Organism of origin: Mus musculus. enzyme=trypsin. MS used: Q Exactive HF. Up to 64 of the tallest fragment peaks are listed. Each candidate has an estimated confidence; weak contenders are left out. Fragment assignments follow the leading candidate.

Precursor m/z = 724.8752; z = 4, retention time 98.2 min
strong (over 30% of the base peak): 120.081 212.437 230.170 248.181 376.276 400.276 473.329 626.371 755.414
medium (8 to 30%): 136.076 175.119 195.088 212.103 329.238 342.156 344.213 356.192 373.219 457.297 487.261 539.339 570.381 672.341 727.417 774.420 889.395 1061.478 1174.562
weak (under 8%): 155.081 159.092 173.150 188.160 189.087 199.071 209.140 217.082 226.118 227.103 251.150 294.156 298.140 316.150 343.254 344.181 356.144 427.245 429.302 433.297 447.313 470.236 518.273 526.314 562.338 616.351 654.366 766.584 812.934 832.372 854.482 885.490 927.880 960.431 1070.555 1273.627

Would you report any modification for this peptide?
Yes, the peptide is modified: a TMT 6/10/11-plex tag on the N-terminus and carbamidomethylation on C19.

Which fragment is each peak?
175.12 [y1]; 373.22 [y3]; 487.26 [y4]; 672.34 [y6]; 832.37 [y7]; 889.40 [y8]; 960.43 [y9]; 1061.48 [y10]; 1174.56 [y11]; 1273.63 [y12]; 329.24 [b1]; 400.28 [b2]; 626.37 [b4]; 755.41 [b5]; 854.48 [b6]; 1070.56 [b8]; 356.19 [y3-NH3]; 470.24 [y4-NH3]; 727.42 [a5]; 294.16 [int GHV]; 298.14 [int APE]; 316.15 [int EVS]; 342.16 [int FGH]; 356.14 [int PEE]; 120.08 [immonium F]; 230.17 [intact tag]

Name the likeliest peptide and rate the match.
[TMT6plex]-VAPEEVSEVIFGHVLTAGC[Carbamidomethyl]GQNPTR
Confidence: high, 99%

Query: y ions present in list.
y1, y3, y4, y6, y7, y8, y9, y10, y11 and y12.